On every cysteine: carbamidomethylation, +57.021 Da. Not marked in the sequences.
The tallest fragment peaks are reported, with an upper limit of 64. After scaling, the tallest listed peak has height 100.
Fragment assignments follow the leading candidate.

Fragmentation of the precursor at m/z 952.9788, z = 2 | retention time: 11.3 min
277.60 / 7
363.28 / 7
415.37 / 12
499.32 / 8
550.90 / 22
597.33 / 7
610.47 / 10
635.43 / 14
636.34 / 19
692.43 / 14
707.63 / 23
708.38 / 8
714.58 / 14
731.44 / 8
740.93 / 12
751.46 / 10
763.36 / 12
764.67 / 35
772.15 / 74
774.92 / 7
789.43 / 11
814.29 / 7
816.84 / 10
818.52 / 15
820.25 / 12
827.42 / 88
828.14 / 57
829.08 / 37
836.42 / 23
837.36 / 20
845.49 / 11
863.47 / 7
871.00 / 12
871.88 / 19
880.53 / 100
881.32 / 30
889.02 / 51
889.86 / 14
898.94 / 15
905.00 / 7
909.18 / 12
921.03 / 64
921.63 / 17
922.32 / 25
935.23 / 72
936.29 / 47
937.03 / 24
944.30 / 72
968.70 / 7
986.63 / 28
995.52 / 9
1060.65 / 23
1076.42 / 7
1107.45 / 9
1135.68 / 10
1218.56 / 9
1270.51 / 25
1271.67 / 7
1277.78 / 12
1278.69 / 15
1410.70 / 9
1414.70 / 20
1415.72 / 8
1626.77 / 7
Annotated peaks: 363.28: y3, 1060.65: y9, 1270.51: y11, 635.43: b5, 845.49: b7, 1277.78: b11, 1414.70: b12, 772.15: b13(2+), 836.42: b14(2+), 610.47: y5-H2O, 827.42: b7-H2O, 944.30: precursor-H2O(2+), 1271.67: y11 M+1, 1415.72: b12 M+1
First choice: LMSFRPICSANHKESK 90%
Calculated monoisotopic mass: 1903.9397 Da
Share of listed intensity explained: 28%
Bond coverage: 6 of 15
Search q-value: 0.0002
From protein: Beta-crystallin A3 (Cryba1, P14881)
Residues: 110-125
Order not fixed by the main ion series: L1-R5, P6-I7, C8-N11, S15-K16

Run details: In terms of species, the sample is from Rattus norvegicus. Sample conditions: strain: Brown Norway; material: retina. Cleaved with trypsin. The peptides were measured on LTQ Orbitrap Velos. Expect fragment mass errors of up to 0.5 m/z.